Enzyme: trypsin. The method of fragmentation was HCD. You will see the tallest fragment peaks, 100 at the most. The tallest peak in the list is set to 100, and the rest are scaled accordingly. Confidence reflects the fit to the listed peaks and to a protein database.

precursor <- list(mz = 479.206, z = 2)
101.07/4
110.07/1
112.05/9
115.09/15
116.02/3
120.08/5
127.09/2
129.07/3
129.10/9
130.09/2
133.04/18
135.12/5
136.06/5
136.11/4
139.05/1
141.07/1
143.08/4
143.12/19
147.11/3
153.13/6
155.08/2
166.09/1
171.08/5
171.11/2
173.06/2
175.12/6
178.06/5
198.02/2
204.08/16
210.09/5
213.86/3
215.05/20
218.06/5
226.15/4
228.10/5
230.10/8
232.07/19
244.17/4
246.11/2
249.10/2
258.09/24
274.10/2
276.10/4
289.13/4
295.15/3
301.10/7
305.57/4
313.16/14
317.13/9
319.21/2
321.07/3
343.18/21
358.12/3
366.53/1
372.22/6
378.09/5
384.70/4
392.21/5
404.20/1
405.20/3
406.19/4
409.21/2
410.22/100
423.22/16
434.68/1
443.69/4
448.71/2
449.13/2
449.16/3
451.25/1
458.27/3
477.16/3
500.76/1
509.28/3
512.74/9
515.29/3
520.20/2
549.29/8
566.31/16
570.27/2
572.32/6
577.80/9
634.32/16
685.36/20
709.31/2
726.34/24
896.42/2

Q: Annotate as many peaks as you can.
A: 153.13 -> y1 +K(+6), 313.16 -> y2 +C(cam), 410.22 -> y3 +P, 509.28 -> y4 +V, 566.31 -> y5 +G, 726.34 -> y6 +C(cam), 443.69 -> y7^2 +C(cam), 232.07 -> b2 +AC(cam), 449.13 -> b4 +C(cam)G, 135.12 -> y1-18, 136.11 -> y1-17, 295.15 -> y2-18, 392.21 -> y3-18, 709.31 -> y6-17, 204.08 -> a2, 317.13 -> int(C(cam)GV), 378.09 -> int(C(cam)C(cam)G), 477.16 -> int(C(cam)C(cam)GV), 133.04 -> imm(C(cam))

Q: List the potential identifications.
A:
  AC(cam)C(cam)GVPC(cam)K(+6): near certain, 99%

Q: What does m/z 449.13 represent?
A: m/z 449.13, ion b4, the first 4 residues (ACCG), charge 1+.